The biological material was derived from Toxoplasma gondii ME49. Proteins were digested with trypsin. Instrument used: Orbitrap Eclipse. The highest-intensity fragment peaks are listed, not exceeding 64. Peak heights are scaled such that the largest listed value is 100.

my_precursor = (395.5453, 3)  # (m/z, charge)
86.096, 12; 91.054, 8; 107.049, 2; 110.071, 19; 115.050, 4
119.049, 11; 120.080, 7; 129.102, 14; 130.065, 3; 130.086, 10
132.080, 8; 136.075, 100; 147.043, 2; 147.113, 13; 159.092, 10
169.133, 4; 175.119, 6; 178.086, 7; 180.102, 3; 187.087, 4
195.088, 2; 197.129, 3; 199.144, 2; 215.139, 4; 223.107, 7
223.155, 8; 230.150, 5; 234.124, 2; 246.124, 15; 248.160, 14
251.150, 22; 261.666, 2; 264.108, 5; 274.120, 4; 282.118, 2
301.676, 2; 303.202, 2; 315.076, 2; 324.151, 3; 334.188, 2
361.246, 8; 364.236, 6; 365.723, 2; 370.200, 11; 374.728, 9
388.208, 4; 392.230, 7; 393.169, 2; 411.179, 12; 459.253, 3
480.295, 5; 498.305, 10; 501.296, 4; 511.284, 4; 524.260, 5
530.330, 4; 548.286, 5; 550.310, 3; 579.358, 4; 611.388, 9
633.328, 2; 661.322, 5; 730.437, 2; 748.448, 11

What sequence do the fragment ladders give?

A precursor at m/z 395.5453 with charge 3+ means a neutral mass of 1183.614 Da.

y ladder (C-terminus first), start = water + proton (19.018):
y1 147.113: +128.095 = K
y2 248.160: +101.047 = T
y3 361.246: +113.086 = L/I
y4 498.305: +137.059 = H
y5 611.388: +113.083 = L/I
y6 748.448: +137.060 = H
Beyond the last y ion, up to the whole peptide (MH+): 436.17 = an open gap

Putting the steps together: (436.17 Da)HLHLTK. This is not a full sequence. Each L may be isoleucine.

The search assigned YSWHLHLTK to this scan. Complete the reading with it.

YSW accounts for the 436.17 gap (calc. 436.175).
Peptide mass: 1183.614 Da (calculated).

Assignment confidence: 0.99
Explained peaks:
136.075,imm(Y)
251.150,internal HL
110.071,imm(H)
246.124,internal SW-CO
129.102,y1-H2O
248.160,y2
147.113,y1
86.096,imm(L/I)
411.179,internal SWH
748.448,y6
498.305,y4
159.092,imm(W)
130.086,y1-NH3
611.388,y5
374.728,y6 2+
223.155,internal HL-CO
361.246,y3
223.107,a2
364.236,internal LHL
480.295,y4-H2O
230.150,y2-H2O
524.260,internal SWHL
511.284,y8 2+
501.296,internal HLHL
388.208,internal HLH
274.120,internal SW
215.139,internal LT
197.129,internal LT-H2O
459.253,y7-NH3 2+
393.169,internal SWH-H2O
365.723,y6-H2O 2+
730.437,y6-H2O